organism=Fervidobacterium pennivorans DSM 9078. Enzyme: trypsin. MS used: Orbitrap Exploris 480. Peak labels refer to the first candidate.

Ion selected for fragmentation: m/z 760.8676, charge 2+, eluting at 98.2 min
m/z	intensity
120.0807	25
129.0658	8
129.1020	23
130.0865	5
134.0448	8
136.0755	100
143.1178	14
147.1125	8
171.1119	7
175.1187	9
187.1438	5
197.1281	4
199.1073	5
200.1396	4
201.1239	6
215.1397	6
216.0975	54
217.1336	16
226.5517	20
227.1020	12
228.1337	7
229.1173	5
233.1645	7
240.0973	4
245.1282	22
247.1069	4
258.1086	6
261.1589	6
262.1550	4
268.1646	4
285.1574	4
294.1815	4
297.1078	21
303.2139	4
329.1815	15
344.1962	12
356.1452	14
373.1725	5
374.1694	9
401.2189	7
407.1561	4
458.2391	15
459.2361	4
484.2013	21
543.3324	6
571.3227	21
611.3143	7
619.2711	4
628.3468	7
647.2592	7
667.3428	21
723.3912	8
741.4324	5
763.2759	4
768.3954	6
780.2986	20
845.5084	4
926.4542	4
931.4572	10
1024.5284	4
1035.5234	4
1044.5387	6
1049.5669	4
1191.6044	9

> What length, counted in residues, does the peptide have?
Peptide length = 13 residues.

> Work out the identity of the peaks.
- 120.08: immonium F
- 134.04: y1+
- 136.08: immonium Y
- 143.12: a2+
- 171.11: b2+
- 268.16: b3+
- 297.11: y2+
- 344.20: PFV internal
- 356.15: PEE internal
- 407.16: y3-H2O+
- 458.24: PFVN internal
- 484.20: PEEQ internal
- 571.32: PFVNL internal
- 611.31: b6-NH3+
- 628.35: b6+
- 741.43: b7+
- 763.28: y6-NH3+
- 780.30: y6+

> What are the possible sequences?
- GIPFVNLPEEQYD, 0.99